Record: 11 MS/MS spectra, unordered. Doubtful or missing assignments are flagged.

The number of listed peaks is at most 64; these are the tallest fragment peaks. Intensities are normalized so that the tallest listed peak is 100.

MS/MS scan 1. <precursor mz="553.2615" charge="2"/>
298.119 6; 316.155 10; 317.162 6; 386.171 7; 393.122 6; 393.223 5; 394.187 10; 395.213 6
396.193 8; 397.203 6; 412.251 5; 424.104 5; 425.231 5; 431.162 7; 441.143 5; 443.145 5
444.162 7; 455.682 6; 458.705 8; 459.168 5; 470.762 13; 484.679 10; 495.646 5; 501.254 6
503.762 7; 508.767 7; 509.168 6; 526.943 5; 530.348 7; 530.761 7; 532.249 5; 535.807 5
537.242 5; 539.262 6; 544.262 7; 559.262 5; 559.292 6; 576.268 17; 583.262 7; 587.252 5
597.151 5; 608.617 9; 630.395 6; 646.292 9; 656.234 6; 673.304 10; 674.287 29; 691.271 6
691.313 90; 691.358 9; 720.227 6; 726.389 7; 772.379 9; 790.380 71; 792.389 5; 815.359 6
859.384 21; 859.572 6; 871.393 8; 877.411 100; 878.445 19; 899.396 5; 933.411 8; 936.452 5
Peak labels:
m/z 691.313: y6
m/z 790.380: y7
m/z 877.411: y8
m/z 316.155: b3
m/z 559.262: y5-NH3
m/z 673.304: y6-H2O
m/z 674.287: y6-NH3
m/z 772.379: y7-H2O
m/z 544.262: prec-H2O²⁺
Candidates, best first:
1. DLSVN[Deamidated]NNNSK | 20%
2. DLSVNNN[Deamidated]NSK | 20%
3. DLSVNN[Deamidated]NNSK | 15%
4. DLSVNNNN[Deamidated]SK | 10%
Localization is not certain.

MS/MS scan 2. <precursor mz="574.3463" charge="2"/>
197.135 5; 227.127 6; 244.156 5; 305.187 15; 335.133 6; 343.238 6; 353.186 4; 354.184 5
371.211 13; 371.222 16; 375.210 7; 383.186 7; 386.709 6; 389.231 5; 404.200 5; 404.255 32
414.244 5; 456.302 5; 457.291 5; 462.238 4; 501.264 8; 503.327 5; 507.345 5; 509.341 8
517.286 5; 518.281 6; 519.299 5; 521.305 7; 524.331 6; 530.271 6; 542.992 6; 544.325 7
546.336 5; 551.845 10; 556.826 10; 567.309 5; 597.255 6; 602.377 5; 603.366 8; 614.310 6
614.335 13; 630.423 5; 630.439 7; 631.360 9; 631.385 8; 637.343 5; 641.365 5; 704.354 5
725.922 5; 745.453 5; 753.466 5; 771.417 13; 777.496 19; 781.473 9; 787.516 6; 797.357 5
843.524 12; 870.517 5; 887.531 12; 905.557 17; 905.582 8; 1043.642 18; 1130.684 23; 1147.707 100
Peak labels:
m/z 305.187: y3
m/z 404.255: y4
m/z 630.423: y6
m/z 777.496: y7
m/z 905.557: y8
m/z 371.211: b3
m/z 518.281: b4
m/z 631.360: b5
m/z 843.524: b7
m/z 887.531: y8-H2O
m/z 354.184: b3-NH3
m/z 614.335: b5-NH3
m/z 603.366: a5
Candidates, best first:
1. [Carbamidomethyl]-GKQFLIVGTK | 50%
2. GK[Carbamidomethyl]QFLIVGTK | 20%
Localization is not certain.

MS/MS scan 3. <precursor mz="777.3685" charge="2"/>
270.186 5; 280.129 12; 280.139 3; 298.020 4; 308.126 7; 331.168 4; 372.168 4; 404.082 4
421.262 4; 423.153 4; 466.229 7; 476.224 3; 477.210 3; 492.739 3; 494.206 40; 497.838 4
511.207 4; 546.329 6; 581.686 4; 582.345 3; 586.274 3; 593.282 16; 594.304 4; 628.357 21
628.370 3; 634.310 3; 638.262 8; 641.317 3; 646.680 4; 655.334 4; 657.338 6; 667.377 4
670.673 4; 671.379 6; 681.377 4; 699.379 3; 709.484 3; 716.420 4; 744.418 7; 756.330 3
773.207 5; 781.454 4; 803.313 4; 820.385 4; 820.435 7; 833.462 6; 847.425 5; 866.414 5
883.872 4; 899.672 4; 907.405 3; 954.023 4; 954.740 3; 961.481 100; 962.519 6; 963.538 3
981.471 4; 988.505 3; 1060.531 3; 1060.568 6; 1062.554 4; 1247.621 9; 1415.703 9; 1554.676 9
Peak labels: none made
Candidates, best first: no reliable match

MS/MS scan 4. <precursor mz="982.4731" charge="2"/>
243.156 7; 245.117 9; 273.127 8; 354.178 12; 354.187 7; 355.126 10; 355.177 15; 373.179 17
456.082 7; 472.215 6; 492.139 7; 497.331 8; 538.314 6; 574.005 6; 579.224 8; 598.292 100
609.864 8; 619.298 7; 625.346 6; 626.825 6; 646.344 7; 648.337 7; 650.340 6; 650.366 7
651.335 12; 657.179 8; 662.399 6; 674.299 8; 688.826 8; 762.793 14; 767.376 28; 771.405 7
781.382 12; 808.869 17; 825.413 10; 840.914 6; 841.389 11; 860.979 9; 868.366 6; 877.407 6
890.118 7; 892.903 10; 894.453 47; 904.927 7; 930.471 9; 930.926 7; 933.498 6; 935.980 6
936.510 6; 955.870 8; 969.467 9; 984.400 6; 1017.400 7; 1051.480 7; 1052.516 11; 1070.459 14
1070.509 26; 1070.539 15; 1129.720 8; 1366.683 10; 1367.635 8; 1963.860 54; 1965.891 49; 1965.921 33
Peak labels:
m/z 245.117: y2
m/z 373.179: y3
m/z 598.292: y5
m/z 894.453: y9
m/z 767.376: b9
m/z 969.467: b11
m/z 1070.509: b12
m/z 1366.683: b16
m/z 877.407: y9-NH3
m/z 1052.516: b12-H2O
Candidates, best first:
1. LAQGPGGGETTTPAGAPQQPE | 90%
Molecular formula: C82H130N24O32
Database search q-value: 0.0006
Cleavage: one end was not made by the enzyme

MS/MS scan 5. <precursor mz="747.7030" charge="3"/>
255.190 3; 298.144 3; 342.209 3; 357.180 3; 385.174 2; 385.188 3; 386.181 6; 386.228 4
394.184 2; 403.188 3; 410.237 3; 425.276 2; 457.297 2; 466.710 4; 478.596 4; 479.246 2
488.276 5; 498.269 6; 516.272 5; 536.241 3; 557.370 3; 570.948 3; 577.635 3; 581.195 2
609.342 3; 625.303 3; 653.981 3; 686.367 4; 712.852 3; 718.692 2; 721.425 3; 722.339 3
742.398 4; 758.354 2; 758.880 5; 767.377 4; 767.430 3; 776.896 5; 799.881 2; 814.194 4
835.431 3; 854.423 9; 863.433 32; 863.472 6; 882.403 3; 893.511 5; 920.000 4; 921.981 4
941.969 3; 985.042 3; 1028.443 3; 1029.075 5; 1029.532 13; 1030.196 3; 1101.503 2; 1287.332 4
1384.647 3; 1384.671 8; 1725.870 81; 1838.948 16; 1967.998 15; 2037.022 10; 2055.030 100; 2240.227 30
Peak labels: none made
Candidates, best first: no confident match

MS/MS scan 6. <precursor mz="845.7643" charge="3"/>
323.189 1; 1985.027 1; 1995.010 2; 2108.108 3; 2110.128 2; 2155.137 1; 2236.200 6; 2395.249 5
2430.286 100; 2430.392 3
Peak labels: none made
Candidates, best first: unassigned

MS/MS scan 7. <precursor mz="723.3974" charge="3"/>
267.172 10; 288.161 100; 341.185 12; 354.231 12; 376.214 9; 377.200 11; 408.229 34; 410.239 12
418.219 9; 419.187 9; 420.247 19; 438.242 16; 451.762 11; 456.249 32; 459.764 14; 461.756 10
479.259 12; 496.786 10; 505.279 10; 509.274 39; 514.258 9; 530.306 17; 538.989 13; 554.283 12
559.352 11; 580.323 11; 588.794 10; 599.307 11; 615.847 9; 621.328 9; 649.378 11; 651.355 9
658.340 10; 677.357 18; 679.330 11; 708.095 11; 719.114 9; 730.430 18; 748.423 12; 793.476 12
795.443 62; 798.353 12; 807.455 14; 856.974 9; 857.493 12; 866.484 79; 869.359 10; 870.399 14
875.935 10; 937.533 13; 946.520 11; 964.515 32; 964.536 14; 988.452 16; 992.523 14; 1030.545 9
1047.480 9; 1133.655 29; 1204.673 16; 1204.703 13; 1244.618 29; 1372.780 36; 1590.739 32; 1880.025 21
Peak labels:
m/z 288.161: y3
m/z 456.249: y5
m/z 964.515: y11
m/z 992.523: y23²⁺
m/z 795.443: b9
m/z 866.484: b10
m/z 1133.655: b13
m/z 1204.673: b14
m/z 651.355: b15²⁺
m/z 1372.780: b16
m/z 856.974: b20²⁺
m/z 341.185: y4-H2O
m/z 438.242: y5-H2O
m/z 679.330: b8-NH3
m/z 946.520: b11-NH3
m/z 408.229: internal PAPAA
m/z 509.274: internal PAPAAT
Candidates, best first:
1. LAKGPGGDVAPVAAPAPAATPAPTA | 90%
Molecular formula: C97H158N26O30
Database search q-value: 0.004
Cleavage: one end was not made by the enzyme

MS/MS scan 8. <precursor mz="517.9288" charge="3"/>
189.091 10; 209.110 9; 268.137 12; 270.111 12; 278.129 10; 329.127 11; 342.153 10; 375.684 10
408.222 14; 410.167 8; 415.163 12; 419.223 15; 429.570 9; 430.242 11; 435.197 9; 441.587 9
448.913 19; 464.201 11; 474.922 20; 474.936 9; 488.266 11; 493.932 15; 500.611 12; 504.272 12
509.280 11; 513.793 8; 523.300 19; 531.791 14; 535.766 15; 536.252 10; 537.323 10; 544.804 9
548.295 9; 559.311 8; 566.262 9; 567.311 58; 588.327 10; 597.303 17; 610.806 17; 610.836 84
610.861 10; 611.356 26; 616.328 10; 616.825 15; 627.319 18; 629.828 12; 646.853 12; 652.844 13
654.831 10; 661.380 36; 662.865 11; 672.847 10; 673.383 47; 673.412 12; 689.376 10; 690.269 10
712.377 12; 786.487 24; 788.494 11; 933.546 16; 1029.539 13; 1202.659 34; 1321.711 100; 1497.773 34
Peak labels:
m/z 488.266: y4
m/z 673.383: y5
m/z 933.546: y7
m/z 531.791: y8²⁺
m/z 567.311: y9²⁺
m/z 610.836: y10²⁺
m/z 1321.711: y11
m/z 474.922: y12³⁺
m/z 1202.659: y10-H2O
m/z 652.844: y11-NH3²⁺
Candidates, best first:
1. ETTSAEFLK[Carbamidomethyl]HFGK | 70%

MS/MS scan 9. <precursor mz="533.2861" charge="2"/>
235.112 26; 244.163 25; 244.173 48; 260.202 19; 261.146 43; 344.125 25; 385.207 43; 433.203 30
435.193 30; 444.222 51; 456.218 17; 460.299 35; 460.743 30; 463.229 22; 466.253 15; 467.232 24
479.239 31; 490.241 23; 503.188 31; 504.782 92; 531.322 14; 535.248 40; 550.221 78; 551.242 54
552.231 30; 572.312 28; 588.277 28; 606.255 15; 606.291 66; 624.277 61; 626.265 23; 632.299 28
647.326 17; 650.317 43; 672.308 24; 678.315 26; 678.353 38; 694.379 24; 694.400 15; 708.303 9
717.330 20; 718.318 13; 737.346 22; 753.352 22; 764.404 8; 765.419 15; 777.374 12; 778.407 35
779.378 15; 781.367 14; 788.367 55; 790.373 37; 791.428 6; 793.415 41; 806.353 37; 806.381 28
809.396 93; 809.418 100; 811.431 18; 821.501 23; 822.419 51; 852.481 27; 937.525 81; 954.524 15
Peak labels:
m/z 260.202: y2
m/z 531.322: y5
m/z 694.379: y6
m/z 809.396: y7
m/z 937.525: y8
m/z 504.782: y9²⁺
m/z 535.248: b5
m/z 606.291: b6
m/z 806.381: b8
m/z 460.743: y8-NH3²⁺
m/z 588.277: b6-H2O
m/z 717.330: b7-H2O
m/z 718.318: b7-NH3
m/z 788.367: b8-H2O
m/z 435.193: internal YAEA
Candidates, best first:
1. GAKDYAEAIK | 98%
Molecular formula: C47H76N12O16
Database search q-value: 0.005
Cleavage: one end was not made by the enzyme

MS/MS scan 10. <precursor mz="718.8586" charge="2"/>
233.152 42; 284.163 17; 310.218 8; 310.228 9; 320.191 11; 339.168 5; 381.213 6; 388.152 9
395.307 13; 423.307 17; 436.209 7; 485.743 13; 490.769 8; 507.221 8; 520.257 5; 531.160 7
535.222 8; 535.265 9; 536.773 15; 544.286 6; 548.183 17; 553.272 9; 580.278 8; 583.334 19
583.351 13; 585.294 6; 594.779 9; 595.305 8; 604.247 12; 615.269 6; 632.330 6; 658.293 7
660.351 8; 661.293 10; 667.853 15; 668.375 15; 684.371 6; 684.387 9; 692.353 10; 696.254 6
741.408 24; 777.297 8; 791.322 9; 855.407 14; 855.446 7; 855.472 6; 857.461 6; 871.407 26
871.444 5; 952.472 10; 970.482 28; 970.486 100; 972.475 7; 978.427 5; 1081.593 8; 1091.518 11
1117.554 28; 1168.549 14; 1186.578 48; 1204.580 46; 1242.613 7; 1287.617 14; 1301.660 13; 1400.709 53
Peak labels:
m/z 233.152: y2
m/z 320.191: y3
m/z 310.218: b3
m/z 423.307: b4
m/z 583.334: b5
m/z 684.371: b6
m/z 741.408: b7
m/z 855.446: b8
m/z 970.482: b9
m/z 1117.554: b10
m/z 1204.580: b11
m/z 952.472: b9-H2O
m/z 1186.578: b11-H2O
m/z 1287.617: b12-H2O
m/z 395.307: a4
m/z 388.152: internal TGND
Candidates, best first:
1. VPIIC[Carbamidomethyl]TGNDFSTL | 95%
Molecular formula: C63H101N15O21S
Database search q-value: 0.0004
Cleavage: one end was not made by the enzyme

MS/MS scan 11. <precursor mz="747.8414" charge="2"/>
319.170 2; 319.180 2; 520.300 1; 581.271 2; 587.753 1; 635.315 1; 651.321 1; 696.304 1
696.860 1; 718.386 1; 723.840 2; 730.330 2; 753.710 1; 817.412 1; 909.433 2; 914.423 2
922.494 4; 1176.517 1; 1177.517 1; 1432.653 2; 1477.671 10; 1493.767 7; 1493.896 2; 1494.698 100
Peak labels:
m/z 319.170: y3
m/z 581.271: y5
m/z 696.304: y6
m/z 909.433: y8
m/z 914.423: b7
m/z 1176.517: b9
m/z 1177.517: b9 isotope
Candidates, best first:
1. [Carbamidomethyl]-HYLDGRDFDGSR | 15%
2. H[Carbamidomethyl]YLDGRDFDGSR | 10%
3. HYLD[Carbamidomethyl]GRDFDGSR | 10%
Localization is not certain.

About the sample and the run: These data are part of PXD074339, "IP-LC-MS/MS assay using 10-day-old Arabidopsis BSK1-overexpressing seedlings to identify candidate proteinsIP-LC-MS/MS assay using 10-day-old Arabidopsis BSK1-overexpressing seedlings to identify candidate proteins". Taxonomy: Arabidopsis thaliana. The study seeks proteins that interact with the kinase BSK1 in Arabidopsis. Enzymatic digestion was performed using trypsin. Fragmentation was carried out by CID, with timsTOF Pro as the instrument.